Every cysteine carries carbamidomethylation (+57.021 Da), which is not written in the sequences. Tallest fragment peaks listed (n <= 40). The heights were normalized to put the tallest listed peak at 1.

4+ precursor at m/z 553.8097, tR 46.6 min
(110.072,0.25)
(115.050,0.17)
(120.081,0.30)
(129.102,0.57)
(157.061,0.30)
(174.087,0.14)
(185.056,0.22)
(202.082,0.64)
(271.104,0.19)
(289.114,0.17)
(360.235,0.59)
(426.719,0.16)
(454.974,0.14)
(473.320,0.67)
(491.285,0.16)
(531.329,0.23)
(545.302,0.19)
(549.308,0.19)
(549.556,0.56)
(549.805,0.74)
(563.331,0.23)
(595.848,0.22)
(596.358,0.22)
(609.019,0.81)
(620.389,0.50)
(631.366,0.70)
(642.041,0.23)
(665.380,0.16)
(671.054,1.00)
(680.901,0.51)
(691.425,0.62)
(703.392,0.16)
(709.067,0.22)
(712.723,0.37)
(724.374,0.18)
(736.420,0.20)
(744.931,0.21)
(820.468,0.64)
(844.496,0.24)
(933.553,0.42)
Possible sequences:
#1 SNSVHAKQVAEKLEAFLGRK, probability 0.99
PTMs: none; Error: -1.2 ppm; Cleavages seen: 16 of 19; Protein match: Sentrin-specific protease 8 (SENP8, Q96LD8); Measured neutral mass: 2211.210 Da; Stretches of unproven order: A6-K7, G18-K20
Fragment annotation:
y3 360.235
y4 473.320
y5 620.389
y6 691.425
y7 820.468
y8 933.553
y9^2 531.329
y10^2 595.848
y11^2 631.366
y12^2 680.901
y13^2 744.931
y15^2 844.496
y15^3 563.331
y16^3 609.019
y17^3 642.041
y18^3 671.054
y19^3 709.067
b2 202.082
b3 289.114
b7 724.374
b8^2 426.719
y1-18 129.102
y13-17^2 736.420
b2-17 185.056
b3-18 271.104
a2 174.087
parent-18^4 549.308
parent-17^4 549.556
imm H 110.072
imm F 120.081
parent-17^4+i 549.805

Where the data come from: Taxon: Homo sapiens. Proteolysis: trypsin. The spectra were recorded with HCD fragmentation.